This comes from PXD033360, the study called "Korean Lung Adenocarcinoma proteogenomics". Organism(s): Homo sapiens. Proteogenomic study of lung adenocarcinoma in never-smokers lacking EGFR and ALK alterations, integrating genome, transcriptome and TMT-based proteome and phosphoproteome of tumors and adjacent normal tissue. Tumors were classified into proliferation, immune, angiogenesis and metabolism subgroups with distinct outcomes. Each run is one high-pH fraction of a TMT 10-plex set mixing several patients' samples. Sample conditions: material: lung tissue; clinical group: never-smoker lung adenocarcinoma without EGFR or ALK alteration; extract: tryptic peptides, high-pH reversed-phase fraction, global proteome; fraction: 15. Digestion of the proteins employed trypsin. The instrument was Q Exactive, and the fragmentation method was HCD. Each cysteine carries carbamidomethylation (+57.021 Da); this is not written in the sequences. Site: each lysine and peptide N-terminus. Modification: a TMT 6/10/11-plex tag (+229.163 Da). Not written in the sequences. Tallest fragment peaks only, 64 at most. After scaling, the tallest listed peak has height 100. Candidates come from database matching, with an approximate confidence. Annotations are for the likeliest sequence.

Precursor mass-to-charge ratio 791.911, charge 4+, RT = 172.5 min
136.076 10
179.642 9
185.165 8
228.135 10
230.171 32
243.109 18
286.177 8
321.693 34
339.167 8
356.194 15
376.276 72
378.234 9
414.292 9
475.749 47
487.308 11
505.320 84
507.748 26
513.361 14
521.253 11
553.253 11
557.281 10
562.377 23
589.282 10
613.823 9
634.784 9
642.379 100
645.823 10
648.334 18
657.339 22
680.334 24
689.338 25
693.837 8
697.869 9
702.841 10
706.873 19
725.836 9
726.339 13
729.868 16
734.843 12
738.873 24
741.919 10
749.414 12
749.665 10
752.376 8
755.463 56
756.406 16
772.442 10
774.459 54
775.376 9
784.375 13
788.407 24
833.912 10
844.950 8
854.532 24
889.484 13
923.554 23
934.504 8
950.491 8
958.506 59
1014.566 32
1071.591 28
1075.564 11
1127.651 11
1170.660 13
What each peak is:
mz,ion
376.276,y1 +K
505.320,y2 +E
642.379,y3 +H
321.693,y3++
755.463,y4 +L
378.234,y4++
854.532,y5 +V
1014.566,y6 +C
1127.651,y7 +L
741.919,y10++ +LNQ
487.308,y2-H2O
286.177,internal-SVV
356.194,internal-LNQ
136.076,immonium Y
230.171,intact tag
Putative IDs:
1. RM[+31.9898]PCAEDYLSVVLNQLCVLHEK - 35%
2. another sequence or form - 65%
Neutral mass: 3163.615 Da